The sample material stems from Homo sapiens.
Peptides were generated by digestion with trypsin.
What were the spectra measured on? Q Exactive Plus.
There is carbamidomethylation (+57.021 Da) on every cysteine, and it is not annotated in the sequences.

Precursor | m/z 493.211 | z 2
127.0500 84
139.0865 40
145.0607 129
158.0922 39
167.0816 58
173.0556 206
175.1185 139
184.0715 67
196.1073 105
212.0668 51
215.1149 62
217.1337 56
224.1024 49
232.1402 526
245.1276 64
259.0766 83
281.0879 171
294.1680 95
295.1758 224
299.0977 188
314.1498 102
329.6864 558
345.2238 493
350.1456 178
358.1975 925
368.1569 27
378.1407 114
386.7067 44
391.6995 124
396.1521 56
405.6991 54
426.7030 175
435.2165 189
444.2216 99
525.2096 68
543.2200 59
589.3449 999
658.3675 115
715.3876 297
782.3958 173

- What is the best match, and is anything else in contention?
  DGGS(+79.97)PFLGR
Conf.: 99%
Other candidates: n/a

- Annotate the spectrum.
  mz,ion
145.06,a2
158.09,y1-NH3
173.06,b2
175.12,y1
212.07,b3-H2O
215.11,y2-NH3
217.13,internal PF-CO
232.14,y2
245.13,internal PF
295.18,y5++
299.10,b4-H3PO4
329.69,y6-H3PO4++
345.22,y3
358.20,y7-H3PO4++
386.71,y8-H3PO4++
396.15,b5-H3PO4
444.22,precursor-H3PO4++
525.21,internal S(+79.97)PFL
543.22,b6-H3PO4
589.34,y5
658.37,y6-H3PO4
715.39,y7-H3PO4

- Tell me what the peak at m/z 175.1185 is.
  The signal at m/z 175.1185 is annotated y1: the last residue (R), charge 1+.